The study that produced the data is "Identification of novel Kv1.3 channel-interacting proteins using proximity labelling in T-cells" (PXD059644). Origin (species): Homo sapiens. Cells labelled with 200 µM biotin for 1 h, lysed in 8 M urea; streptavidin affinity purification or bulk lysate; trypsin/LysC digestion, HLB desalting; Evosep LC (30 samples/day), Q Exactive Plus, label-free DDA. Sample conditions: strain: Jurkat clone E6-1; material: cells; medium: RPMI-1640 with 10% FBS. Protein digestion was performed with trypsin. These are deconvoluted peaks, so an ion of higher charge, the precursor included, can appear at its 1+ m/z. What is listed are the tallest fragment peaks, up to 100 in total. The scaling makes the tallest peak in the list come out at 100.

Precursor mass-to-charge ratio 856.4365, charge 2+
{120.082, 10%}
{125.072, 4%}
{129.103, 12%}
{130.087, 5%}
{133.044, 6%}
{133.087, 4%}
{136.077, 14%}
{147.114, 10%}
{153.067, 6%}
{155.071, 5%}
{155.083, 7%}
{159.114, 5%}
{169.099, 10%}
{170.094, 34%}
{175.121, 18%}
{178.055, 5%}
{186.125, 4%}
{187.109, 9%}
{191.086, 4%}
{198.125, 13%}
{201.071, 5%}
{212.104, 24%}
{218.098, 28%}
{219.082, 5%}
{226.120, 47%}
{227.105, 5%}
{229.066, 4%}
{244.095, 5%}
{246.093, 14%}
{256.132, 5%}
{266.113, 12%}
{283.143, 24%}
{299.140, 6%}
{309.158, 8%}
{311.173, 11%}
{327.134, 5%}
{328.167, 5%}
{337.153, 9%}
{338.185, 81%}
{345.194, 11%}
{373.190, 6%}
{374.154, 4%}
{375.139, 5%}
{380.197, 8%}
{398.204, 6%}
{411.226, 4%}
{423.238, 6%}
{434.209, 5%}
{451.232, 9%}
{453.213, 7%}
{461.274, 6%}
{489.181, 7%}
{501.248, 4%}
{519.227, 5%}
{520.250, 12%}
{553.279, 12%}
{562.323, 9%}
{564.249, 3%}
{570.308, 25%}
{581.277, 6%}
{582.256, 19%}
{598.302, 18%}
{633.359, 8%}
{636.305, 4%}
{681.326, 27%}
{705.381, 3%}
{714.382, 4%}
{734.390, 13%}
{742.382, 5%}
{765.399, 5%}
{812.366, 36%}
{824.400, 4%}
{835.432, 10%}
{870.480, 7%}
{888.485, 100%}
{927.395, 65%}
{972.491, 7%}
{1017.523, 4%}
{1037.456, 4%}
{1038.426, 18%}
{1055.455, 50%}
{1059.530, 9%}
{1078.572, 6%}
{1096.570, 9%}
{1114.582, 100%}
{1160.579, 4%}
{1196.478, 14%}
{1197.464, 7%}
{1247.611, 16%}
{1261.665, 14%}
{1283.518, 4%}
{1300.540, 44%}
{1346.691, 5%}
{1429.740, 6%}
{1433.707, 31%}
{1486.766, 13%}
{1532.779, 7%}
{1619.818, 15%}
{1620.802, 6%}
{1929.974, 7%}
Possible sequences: {"PQGPAFPEPGTATGSGIK": "confident, 99%"}
PTMs: none
Theoretical neutral mass: 1710.8577 Da
Error: +0.4 ppm
Explained intensity: 35%
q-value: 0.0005
Protein: Docking protein 1 (DOK1, Q99704)
Residues: 425-442
Organism: Homo sapiens
Order not fixed by the main ion series: P1-Q2, P9-T11, G14-I17
Peak annotations:
120.082	immonium F
129.103	y1-H2O
130.087	y1-NH3
147.114	y1
198.125	a2
226.120	b2
256.132	int PGT
266.113	b3-NH3
283.143	b3
373.190	int GPAF
380.197	b4
423.238	a5
434.209	b5-NH3
451.232	b5
461.274	y5
562.323	y6
570.308	a6
581.277	b6-NH3
598.302	b6
633.359	y7
824.400	b8
870.480	y10-H2O
888.485	y10
1017.523	y11
1096.570	y12-H2O
1114.582	y12
1429.740	y15
1486.766	y16